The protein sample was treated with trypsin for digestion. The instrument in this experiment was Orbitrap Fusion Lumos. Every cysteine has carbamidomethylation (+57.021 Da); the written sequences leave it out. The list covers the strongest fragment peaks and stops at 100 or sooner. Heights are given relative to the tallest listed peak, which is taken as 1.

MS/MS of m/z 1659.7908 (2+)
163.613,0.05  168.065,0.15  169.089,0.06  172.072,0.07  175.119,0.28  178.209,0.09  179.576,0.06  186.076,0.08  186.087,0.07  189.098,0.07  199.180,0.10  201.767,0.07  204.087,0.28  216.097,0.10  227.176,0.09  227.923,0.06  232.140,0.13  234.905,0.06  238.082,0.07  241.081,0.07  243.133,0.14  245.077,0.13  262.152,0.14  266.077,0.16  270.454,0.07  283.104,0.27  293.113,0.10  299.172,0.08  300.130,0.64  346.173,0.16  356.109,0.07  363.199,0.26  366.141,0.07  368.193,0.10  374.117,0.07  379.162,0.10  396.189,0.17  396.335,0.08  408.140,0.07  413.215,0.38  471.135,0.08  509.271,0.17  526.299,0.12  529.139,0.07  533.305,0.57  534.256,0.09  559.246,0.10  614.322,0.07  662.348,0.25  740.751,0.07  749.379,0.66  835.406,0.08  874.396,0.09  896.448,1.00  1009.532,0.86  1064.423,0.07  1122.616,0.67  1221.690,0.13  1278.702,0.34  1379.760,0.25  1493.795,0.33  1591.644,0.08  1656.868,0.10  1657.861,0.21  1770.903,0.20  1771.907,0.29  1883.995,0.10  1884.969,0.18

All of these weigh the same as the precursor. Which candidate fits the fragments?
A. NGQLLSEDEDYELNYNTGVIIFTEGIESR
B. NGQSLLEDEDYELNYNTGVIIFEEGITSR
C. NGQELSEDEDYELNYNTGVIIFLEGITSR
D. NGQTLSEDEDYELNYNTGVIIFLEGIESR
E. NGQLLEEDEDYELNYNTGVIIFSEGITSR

Candidate E: NGQLLEEDEDYELNYNTGVIIFSEGITSR.

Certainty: 0.99
What each peak is: 896.45: y8, 1009.53: y9, 1122.62: y10, 749.38: y7, 300.13: b3, 533.31: y5, 413.22: b4, 1278.70: y12, 1493.80: y14, 1771.91: y16 13C, 175.12: y1, 283.10: b3-NH3, 363.20: y3, 1379.76: y13, 662.35: y6, 1770.90: y16, 396.19: b4-NH3, 509.27: b5-NH3, 346.17: y3-NH3, 262.15: y2, 243.13: int LE, 245.08: int ED, 1221.69: y11, 526.30: b5, 379.16: int YNT, 199.18: int LL-CO, 216.10: int NT, 1884.00: y17, 293.11: int YE, 1656.87: y15, 227.18: int LL, 299.17: int GQL, 408.14: int EDY, 374.12: int EED, 186.09: int GQ, 356.11: int EED-H2O, 172.07: b2